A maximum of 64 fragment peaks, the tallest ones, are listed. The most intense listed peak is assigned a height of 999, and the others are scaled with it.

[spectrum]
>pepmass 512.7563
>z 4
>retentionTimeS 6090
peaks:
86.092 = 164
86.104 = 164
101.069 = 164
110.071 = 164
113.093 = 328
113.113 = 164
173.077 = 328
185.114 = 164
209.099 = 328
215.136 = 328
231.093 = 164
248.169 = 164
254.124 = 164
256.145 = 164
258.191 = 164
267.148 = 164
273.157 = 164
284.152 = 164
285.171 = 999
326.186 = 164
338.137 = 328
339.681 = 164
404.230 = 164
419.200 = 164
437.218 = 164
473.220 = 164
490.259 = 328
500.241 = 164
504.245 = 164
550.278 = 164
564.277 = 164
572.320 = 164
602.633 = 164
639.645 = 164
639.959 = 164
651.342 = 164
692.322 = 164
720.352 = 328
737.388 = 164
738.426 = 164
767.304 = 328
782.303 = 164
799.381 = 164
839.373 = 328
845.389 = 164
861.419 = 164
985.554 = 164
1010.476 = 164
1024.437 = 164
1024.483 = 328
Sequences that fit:
1) (+57.02)-LEAHVTTSKYQQDNQTK - 0.30
2) LEAHVTTSK(+57.02)YQQDNQTK - 0.15
3) LEAH(+57.02)VTTSKYQQDNQTK - 0.10
The site of the modification is ambiguous.
Measured neutral mass: 2046.996 Da
Fragment assignments, taking the likeliest candidate:
* 248.17 = y2
* 490.26 = y4
* 861.42 = y7
* 1024.48 = y8
* 473.22 = y4-NH3
* 504.25 = b9-NH3++
* 101.07 = imm Q
* 110.07 = imm H

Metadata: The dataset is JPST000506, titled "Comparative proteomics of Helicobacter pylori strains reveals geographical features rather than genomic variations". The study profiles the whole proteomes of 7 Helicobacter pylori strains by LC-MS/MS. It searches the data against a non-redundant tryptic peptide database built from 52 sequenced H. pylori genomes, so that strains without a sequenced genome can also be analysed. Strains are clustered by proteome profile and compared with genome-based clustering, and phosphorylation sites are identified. Recorded for this sample: organism: Helicobacter pylori. The sample was digested using trypsin.